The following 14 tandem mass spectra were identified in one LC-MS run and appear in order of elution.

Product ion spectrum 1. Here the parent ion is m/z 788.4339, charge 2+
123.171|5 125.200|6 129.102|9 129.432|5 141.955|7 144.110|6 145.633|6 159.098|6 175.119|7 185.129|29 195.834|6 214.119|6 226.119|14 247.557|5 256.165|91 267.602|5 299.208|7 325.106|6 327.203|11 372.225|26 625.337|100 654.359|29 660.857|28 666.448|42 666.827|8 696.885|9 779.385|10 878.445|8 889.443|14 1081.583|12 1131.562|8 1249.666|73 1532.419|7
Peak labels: 372.225 y4, 654.359 y7 +PNA, 1081.583 y12, 1249.666 y14 +PA, 625.337 y14++, 660.857 y15++ +A, 185.129 b2 +LA, 256.165 b3 +A, 327.203 b4 +A, 129.102 y1-H2O, 299.208 a4, 214.119 internal AAA, 226.119 internal PAG
Best match: LAAAPAGGANKPNAPAGK - probable
Calculated monoisotopic mass: 1574.8529 Da; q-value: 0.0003; From protein: proline--tRNA ligase (TGGT1_219850, S7V2A6)

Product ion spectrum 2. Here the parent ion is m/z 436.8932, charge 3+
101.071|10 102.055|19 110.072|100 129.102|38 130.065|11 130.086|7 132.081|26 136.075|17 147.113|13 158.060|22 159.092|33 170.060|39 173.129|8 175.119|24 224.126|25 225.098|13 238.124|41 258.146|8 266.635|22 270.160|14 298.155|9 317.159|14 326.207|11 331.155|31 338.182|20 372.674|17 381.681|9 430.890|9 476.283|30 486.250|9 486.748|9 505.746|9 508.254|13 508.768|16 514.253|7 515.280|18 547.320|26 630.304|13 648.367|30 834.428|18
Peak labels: 175.119 y1 +R, 476.283 y4 +STI, 547.320 y5 +A, 648.367 y6 +T, 834.428 y8 +GE, 486.250 y9++ +H, 225.098 b2 +HS, 338.182 b3 +I, 238.124 b4++ +H, 266.635 b5++ +G, 331.155 b6++ +E, 381.681 b7++ +T, 514.253 b5-H2O, 372.674 b7-H2O++, 430.890 parent-H2O+++, 102.055 imm. E, 110.072 imm. H, 486.748 y9++ isotope
Best match: HSIHGETASTIR - secure
Calculated monoisotopic mass: 1307.6582 Da; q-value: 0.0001; From protein: Hexokinase (HXK, Q969A8)

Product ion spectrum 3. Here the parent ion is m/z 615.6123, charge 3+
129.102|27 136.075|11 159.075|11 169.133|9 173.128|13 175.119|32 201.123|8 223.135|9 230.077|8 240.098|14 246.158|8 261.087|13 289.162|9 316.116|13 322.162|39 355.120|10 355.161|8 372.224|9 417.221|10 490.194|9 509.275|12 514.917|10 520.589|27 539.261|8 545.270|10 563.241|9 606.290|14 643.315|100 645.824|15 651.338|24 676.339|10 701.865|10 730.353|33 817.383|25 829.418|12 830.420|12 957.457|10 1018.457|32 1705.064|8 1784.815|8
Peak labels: 175.119 y1 +R, 289.162 y3 +GG, 417.221 y4 +Q, 643.315 y6 +PE, 322.162 y6++, 730.353 y7 +S, 817.383 y8 +S, 1018.457 y11 +GGS, 355.161 internal PEQ
Best match: GMQQEGPVGGSSSPEQGGR - probable
Calculated monoisotopic mass: 1843.8119 Da; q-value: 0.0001; From protein: Transmembrane protein (TGGT1_220240, S7UH01)

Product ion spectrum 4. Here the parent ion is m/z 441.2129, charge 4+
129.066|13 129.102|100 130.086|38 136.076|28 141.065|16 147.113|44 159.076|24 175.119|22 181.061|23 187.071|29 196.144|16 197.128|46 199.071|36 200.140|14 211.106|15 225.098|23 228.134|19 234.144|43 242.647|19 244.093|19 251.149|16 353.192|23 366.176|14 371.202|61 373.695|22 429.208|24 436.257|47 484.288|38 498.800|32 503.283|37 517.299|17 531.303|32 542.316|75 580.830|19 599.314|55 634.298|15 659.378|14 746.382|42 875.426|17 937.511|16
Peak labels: 147.113 y1 +K, 234.144 y2 +S, 371.202 y3 +H, 484.288 y4 +I, 242.647 y4++, 599.314 y5 +D, 746.382 y6 +F, 373.695 y6++, 875.426 y7 +E, 228.134 b2 +VQ, 129.102 y1-H2O, 130.086 y1-NH3, 353.192 y3-H2O, 429.208 y7-H2O++, 211.106 b2-NH3, 200.140 a2, 366.176 internal DIH
Best match: VQDKETGEEFDIHSK - secure
Calculated monoisotopic mass: 1760.8217 Da; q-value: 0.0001; From protein: Glycerol-3-phosphate dehydrogenase (TGGT1_263730, A0A125YIL0)

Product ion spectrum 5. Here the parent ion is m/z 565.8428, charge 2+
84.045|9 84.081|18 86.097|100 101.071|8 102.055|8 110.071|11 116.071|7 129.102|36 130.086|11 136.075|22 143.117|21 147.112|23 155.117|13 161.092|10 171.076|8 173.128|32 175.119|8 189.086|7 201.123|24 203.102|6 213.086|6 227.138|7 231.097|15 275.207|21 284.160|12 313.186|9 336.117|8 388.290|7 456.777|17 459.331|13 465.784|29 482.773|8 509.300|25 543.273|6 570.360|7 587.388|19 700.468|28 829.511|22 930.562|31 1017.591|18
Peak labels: 147.112 y1 +K, 275.207 y2 +K, 388.290 y3 +I, 459.331 y4 +A, 587.388 y5 +Q, 700.468 y6 +L, 829.511 y7 +E, 930.562 y8 +T, 465.784 y8++, 1017.591 y9 +S, 509.300 y9++, 201.123 b2 +LS, 129.102 y1-H2O, 130.086 y1-NH3, 570.360 y5-NH3, 456.777 y8-H2O++, 284.160 b3-H2O, 173.128 a2, 161.092 internal ST-CO, 171.076 internal ST-H2O, 189.086 internal ST, 203.102 internal TE-CO, 213.086 internal TE-H2O, 231.097 internal TE, 313.186 internal LQA, 84.045 imm. E-H2O, 84.081 imm. K-NH3, 86.097 imm. L/I, 101.071 imm. Q, 102.055 imm. E
Best match: LSTELQAIKK - secure
Calculated monoisotopic mass: 1129.6707 Da; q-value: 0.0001; From protein: NAD/NADP octopine/nopaline dehydrogenase, alpha-helical domain-containing protein (TGGT1_290200, S7VXT3)

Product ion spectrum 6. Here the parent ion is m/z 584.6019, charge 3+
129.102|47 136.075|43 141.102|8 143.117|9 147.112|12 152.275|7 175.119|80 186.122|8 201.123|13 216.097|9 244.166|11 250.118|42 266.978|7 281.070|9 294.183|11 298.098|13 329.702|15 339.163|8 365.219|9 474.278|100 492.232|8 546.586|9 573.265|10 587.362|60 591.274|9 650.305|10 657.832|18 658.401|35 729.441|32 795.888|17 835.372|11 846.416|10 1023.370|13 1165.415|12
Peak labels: 175.119 y1 +R, 474.278 y4 +GNK, 587.362 y5 +L, 294.183 y5++, 658.401 y6 +A, 329.702 y6++, 729.441 y7 +A, 365.219 y7++, 657.832 y12++, 492.232 y13+++ +C(cam), 546.586 y14+++ +Y, 1023.370 b8, 1165.415 b10 +AA, 250.118 a2, 298.098 internal C(cam)H, 136.075 imm. Y
Best match: NYC(cam)HFDGEAALGNKR - probable
Calculated monoisotopic mass: 1750.7846 Da; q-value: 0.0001; From protein: Phosphorylase family protein (TGGT1_310640, A0A125YRW3)

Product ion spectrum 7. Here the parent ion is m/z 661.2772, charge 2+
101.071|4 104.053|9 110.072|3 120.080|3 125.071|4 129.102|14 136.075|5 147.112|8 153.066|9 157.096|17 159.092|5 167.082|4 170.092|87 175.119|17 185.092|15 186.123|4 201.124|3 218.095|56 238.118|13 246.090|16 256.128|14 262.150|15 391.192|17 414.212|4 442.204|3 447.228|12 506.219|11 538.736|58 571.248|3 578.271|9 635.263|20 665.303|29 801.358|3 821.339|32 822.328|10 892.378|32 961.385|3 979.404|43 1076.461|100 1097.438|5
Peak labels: 175.119 y1 +R, 262.150 y2 +S, 391.192 y3 +E, 506.219 y4 +D, 635.263 y5 +E, 821.339 y6 +W, 892.378 y7 +A, 979.404 y8 +S, 1076.461 y9 +P, 538.736 y9++, 246.090 b2 +NM, 218.095 a2, 157.096 internal PS-CO, 167.082 internal PS-H2O, 185.092 internal PS, 238.118 internal PSA-H2O, 256.128 internal PSA, 442.204 internal PSAW, 571.248 internal PSAWE, 104.053 imm. M, 159.092 imm. W
Best match: NMPSAWEDESR - secure
Calculated monoisotopic mass: 1320.5405 Da; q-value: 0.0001; From protein: Polyadenylate-binding protein (TGGT1_224850, S7UWI4)

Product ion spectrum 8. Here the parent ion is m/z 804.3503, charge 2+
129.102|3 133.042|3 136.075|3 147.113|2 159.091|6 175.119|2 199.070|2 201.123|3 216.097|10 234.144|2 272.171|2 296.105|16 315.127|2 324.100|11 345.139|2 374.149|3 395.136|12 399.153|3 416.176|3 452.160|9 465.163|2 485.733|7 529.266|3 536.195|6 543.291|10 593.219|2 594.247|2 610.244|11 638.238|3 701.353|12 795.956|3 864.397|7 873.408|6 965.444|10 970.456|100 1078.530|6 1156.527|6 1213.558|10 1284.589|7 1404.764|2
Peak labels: 175.119 y1 +R, 272.171 y2 +P, 543.291 y5 +PSS, 701.353 y7 +SA, 873.408 y9 +GD, 970.456 y10 +P, 485.733 y10++, 1156.527 y11 +W, 1213.558 y12 +G, 1284.589 y13 +A, 324.100 b2 +C(cam)Y, 395.136 b3 +A, 452.160 b4 +G, 638.238 b5 +W, 133.042 a1, 296.105 a2, 610.244 a5, 136.075 imm. Y, 159.091 imm. W
Best match: C(cam)YAGWPGDSAPSSPR - secure
Calculated monoisotopic mass: 1606.6834 Da; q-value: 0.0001; From protein: Inner membrane complex protein 19 (TGGT1_217510, S7V1I0)
Likely co-fragmented peptide: TNEALLTGESEDISK (2+), giving 147.113 y1, 216.097 b2, 234.144 y2, 345.139 b3, 416.176 b4, 864.397 y8, 965.444 y9, 1078.530 y10

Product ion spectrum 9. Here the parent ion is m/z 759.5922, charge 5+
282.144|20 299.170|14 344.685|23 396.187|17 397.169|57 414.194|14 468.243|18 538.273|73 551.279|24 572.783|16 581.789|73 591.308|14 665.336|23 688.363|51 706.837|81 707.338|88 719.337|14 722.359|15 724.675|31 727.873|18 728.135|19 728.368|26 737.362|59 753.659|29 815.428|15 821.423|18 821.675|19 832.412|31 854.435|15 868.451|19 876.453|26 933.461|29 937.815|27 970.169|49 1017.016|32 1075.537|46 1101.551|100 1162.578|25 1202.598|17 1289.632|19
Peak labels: 591.308 y5, 688.363 y6 +P, 344.685 y6++, 832.412 y8 +GS, 933.461 y9 +T, 1101.551 y11 +PA, 551.279 y11++, 1202.598 y12 +T, 1289.632 y13 +S, 854.435 y17++, 1017.016 y20++ +PVE, 937.815 y29+++, 970.169 y30+++ +P, 299.170 b3 +QGL, 414.194 b4 +D, 282.144 b3-NH3, 396.187 b4-H2O, 397.169 b4-NH3, 868.451 b9-H2O
Best match: QGLDVSASKPPPSPASGGKPVEAPLHSTPATGSPSETVR - probable
Calculated monoisotopic mass: 3792.9282 Da; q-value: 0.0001; From protein: Transmembrane protein (TGGT1_220240, S7UH01)

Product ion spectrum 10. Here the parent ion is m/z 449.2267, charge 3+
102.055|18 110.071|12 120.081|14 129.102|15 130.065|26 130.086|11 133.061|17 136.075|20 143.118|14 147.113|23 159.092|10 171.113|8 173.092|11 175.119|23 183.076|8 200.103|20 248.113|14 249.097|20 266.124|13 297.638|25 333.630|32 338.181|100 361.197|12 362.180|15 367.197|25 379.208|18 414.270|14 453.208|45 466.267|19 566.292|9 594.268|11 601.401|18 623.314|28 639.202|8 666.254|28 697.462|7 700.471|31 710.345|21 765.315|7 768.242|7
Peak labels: 175.119 y1 +R, 338.181 y2 +Y, 453.208 y3 +D, 566.292 y4 +L, 623.314 y5 +G, 710.345 y6 +S, 266.124 b2 +QH, 379.208 b3 +L, 362.180 b6++ +WAS, 248.113 b2-H2O, 249.097 b2-NH3, 361.197 b3-H2O, 143.118 internal GL-CO, 171.113 internal GL, 110.071 imm. H, 136.075 imm. Y, 159.092 imm. W
Best match: QHLWASGLDYR - secure
Calculated monoisotopic mass: 1344.6575 Da; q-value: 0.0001; From protein: Creatinase domain-containing protein (TGGT1_261600, S7UYL7)

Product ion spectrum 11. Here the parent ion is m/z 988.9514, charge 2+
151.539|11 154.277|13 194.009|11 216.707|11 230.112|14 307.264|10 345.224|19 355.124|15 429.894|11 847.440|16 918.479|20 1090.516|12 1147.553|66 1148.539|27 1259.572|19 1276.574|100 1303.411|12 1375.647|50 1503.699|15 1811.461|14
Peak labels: 345.224 y3 +GLR, 847.440 y7, 918.479 y8 +A, 1090.516 y10 +GD, 1147.553 y11 +G, 1276.574 y12 +E, 1375.647 y13 +V, 1503.699 y14 +Q, 1259.572 y12-NH3, 355.124 b3-H2O, 230.112 internal TQ
Best match: ENETQVEGGDASWTQGLR - probable
Calculated monoisotopic mass: 1975.8872 Da; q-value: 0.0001; From protein: SWI2/SNF2 ISWI-like (AT hook) (TGGT1_273870, S7V4B2)

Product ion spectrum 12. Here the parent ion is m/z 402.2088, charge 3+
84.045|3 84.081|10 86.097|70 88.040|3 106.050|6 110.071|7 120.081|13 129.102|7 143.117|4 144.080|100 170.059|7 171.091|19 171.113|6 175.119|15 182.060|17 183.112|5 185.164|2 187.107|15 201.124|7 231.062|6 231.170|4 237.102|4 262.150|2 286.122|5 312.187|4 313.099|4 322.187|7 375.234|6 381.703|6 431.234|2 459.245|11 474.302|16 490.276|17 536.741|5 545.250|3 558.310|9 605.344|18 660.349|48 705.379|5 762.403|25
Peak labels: 175.119 y1 +R, 322.187 y2 +F, 459.245 y3 +H, 558.310 y4 +V, 705.379 y5 +F, 762.403 y6 +G, 381.703 y6++, 431.234 y7++ +V, 201.124 a2, 86.097 imm. L/I, 88.040 imm. D, 110.071 imm. H, 120.081 imm. F
Best match: LDDVGFVHFR - secure
Calculated monoisotopic mass: 1203.6037 Da; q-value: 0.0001; From protein: DNA sliding clamp PCNA (TGGT1_247460, A0A125YTT0)

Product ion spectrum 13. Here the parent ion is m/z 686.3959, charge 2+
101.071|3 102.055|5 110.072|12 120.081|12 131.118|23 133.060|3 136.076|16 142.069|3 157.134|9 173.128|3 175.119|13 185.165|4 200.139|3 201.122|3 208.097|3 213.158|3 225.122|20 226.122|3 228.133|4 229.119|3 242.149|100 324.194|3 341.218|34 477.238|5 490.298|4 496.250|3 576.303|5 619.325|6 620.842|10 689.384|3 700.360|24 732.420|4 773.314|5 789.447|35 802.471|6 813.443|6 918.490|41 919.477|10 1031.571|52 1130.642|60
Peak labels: 175.119 y1 +R, 490.298 y4 +TLT, 732.420 y6 +LE, 789.447 y7 +G, 918.490 y8 +E, 1031.571 y9 +I, 1130.642 y10 +V, 242.149 b2 +IQ, 341.218 b3 +V, 225.122 b2-NH3, 324.194 b3-NH3, 185.165 internal VI-CO, 200.139 internal QV-CO, 213.158 internal VI, 228.133 internal QV, 101.071 imm. Q, 102.055 imm. E
Best match: IQVIEGLETLTR - secure
Calculated monoisotopic mass: 1370.7769 Da; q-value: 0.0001; From protein: Leucine-rich repeat protein LRR1 (TGGT1_267550, S7VW23)

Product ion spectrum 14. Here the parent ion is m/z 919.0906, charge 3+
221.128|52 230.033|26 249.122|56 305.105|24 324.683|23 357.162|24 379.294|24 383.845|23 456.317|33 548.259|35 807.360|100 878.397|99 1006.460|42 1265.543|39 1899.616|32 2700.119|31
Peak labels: 548.259 y4, 807.360 y6 +MQ, 878.397 y7 +A, 1006.460 y8 +Q, 1265.543 y10 +MQ, 249.122 b2 +TF, 221.128 a2
Best match: TFLNPQMMQASLQMQQAMQNMQR - probable
Calculated monoisotopic mass: 2754.2532 Da; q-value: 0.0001; From protein: Ubiquitin family protein (TGGT1_223680, S7UWA0)

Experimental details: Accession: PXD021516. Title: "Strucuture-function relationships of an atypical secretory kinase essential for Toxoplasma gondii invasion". Organism of origin: Toxoplasma gondii GT1. Toxoplasma gondii tachyzoites with the rhoptry kinase RON13 knocked down were compared with parental parasites. RON4 was immunoprecipitated and analysed by mass spectrometry to study the RON complex. The study aims to show how RON13 affects phosphorylation and invasion. enzyme=trypsin. The instrument in this experiment was Q Exactive Plus.